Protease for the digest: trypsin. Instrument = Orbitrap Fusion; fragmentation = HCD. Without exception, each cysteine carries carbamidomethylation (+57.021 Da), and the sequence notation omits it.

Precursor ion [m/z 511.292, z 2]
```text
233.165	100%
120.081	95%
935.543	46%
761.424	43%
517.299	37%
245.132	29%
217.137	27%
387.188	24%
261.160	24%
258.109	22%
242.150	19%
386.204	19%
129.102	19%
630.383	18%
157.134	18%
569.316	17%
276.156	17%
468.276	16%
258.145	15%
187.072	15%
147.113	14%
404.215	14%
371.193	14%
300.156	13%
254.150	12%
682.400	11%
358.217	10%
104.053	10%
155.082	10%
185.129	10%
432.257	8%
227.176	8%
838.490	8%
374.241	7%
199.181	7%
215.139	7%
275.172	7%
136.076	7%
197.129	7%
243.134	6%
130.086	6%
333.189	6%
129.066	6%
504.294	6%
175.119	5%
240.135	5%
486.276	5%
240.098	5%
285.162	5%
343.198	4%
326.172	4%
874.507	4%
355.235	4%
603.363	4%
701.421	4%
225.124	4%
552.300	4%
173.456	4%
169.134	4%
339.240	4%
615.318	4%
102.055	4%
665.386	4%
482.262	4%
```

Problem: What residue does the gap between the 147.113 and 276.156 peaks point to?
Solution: Taking the difference yields 129.043, in agreement with glutamate (E), residue mass 129.043.

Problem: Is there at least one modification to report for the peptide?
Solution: No reportable modification.

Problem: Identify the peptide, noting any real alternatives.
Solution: FIMILQEK - 99%

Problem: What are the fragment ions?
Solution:
- immonium E, 102.055
- immonium M, 104.053
- immonium F, 120.081
- y1-18, 129.102
- y1-17, 130.086
- y1, 147.113
- IL-28 internal, 199.181
- IM-28 internal, 217.137
- IL internal, 227.176
- a2, 233.165
- QE-18 internal, 240.098
- IM internal, 245.132
- QE internal, 258.109
- y2-18, 258.145
- b2, 261.160
- y2, 276.156
- ILQ internal, 355.235
- IMI internal, 358.217
- y3-18, 386.204
- y3-17, 387.188
- y3, 404.215
- MILQ internal, 486.276
- y4, 517.299
- y5, 630.383
- y6, 761.424
- y7, 874.507
Apparently also in the isolation window: IAGELLPGVIHVSAR (3+, m/z 511.30): y1 175.119, b2 185.129, b3 242.150, y3 333.189, b4 371.193, y4 432.257, y5 569.316, y6 682.400, y8 838.490, y9 935.543